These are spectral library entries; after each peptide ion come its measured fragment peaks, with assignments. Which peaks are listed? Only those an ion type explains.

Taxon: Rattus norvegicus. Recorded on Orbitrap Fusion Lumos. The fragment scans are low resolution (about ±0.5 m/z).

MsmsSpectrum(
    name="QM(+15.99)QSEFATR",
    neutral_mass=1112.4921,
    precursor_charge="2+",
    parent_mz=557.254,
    Mz=np.array([175.0, 276.2, 347.1, 494.1, 548.6, 623.3, 710.2, 711.2, 838.4]),
    int=np.array([40, 39, 37, 72, 100, 42, 60, 31, 53]),
    ion=["y_1", "y_2 or b_2", "y_3", "y_4", "precursor-H2O++", "y_5", "y_6", "y_6 isotope", "y_7"]
)
Match confidence: 0.99

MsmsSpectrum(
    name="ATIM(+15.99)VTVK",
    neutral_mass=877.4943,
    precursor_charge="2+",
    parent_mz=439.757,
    Mz=np.array([129.1, 145.1, 147.1, 155.1, 173.1, 246.1, 268.1, 347.2, 446.3, 593.3, 594.3]),
    int=np.array([90, 87, 100, 30, 78, 42, 27, 73, 49, 84, 34]),
    ion=["y_1-H2O", "a_2", "y_1", "b_2-H2O", "b_2", "y_2", "b_3-H2O", "y_3", "y_4", "y_5", "y_5 isotope"]
)
Match confidence: 0.99

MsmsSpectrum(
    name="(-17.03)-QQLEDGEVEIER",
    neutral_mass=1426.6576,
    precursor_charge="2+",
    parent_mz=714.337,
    Mz=np.array([175.1, 212.0, 240.0, 304.2, 325.2, 353.2, 417.2, 482.2, 546.2, 645.3, 646.2, 831.4, 832.4, 946.4, 947.4, 1075.4, 1076.4]),
    int=np.array([92, 30, 100, 36, 30, 53, 47, 24, 68, 57, 26, 72, 37, 81, 52, 41, 19]),
    ion=["y_1", "a_2", "b_2", "y_2", "a_3", "b_3", "y_3", "b_4", "y_4", "y_5", "y_5 isotope", "y_7", "y_7 isotope", "y_8", "y_8 isotope", "y_9", "y_9 isotope"]
)
Match confidence: 0.99

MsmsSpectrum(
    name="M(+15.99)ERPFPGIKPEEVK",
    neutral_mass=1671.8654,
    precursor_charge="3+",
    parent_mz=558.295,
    Mz=np.array([129.1, 147.1, 217.1, 246.2, 259.0, 301.3, 339.1, 365.2, 375.1, 433.2, 498.8, 512.2, 527.9, 537.2, 585.3, 601.3, 602.2, 677.3, 678.3, 699.3, 714.4, 729.3, 730.4, 831.3, 832.3, 899.4, 944.4, 945.4, 996.5, 1072.6]),
    int=np.array([100, 34, 5, 30, 5, 10, 5, 11, 5, 11, 11, 6, 9, 15, 9, 67, 21, 36, 14, 9, 7, 16, 5, 35, 15, 9, 23, 13, 9, 5]),
    ion=["y_1-H2O", "y_1", "b_3++", "y_2", "b_2-H2O", "y_5++", "b_5++", "y_6++", "y_3", "b_3", "y_9++", "b_4-H2O", "b_9-H2O++", "b_9++", "b_10++", "y_5", "y_5 isotope", "b_5", "b_5 isotope", "y_12++", "b_12++", "y_6", "y_6 isotope", "b_7", "b_7 isotope", "y_8", "b_8", "b_8 isotope", "y_9", "b_9"]
)
Match confidence: 0.99